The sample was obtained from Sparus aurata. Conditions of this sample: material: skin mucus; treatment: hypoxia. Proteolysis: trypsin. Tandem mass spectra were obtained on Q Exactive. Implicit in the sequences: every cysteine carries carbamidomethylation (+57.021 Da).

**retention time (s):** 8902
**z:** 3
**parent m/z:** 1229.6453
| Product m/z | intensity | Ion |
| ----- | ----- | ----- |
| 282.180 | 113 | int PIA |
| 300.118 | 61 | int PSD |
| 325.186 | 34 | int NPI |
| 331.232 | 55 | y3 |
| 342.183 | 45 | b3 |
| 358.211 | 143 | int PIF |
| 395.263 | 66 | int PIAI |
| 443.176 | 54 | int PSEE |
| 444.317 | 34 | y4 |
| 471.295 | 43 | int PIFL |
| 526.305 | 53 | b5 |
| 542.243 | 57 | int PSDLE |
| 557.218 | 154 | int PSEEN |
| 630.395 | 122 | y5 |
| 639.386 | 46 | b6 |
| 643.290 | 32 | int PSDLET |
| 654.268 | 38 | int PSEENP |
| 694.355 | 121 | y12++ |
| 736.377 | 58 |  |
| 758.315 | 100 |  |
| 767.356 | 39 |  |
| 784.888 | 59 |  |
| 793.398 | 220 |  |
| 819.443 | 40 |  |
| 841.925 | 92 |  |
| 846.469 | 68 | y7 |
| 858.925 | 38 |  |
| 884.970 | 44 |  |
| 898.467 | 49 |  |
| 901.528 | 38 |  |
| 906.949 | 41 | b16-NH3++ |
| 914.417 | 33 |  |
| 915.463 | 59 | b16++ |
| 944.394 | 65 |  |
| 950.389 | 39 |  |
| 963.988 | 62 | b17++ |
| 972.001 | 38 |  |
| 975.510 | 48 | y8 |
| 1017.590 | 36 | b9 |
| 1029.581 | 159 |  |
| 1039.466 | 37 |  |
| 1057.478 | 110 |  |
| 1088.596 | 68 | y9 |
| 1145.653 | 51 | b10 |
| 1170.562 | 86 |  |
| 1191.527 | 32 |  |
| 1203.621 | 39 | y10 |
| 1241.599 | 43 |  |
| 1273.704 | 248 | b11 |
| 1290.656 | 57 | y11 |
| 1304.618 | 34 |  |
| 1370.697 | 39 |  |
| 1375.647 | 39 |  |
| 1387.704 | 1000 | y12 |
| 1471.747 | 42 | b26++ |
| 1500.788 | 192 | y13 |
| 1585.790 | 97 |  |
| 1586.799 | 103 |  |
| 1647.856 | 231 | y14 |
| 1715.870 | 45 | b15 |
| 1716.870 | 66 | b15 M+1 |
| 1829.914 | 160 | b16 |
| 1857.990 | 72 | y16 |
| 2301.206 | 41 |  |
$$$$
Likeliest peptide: LMPIAIQLHQQPSEENPIFLPSDLETDWLLAK
Est. probability: 0.99
Mods: none
Elemental formula: C169H264N40O50S
Calculated monoisotopic mass: 3685.9066 Da
Mass error: +2.0 ppm
Share of listed intensity explained: 68%
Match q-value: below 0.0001
Observed mass: 3685.914 Da
Order not fixed by the main ion series: L1-P3, I4-A5, Q7-H9, P12-E15, L30-K32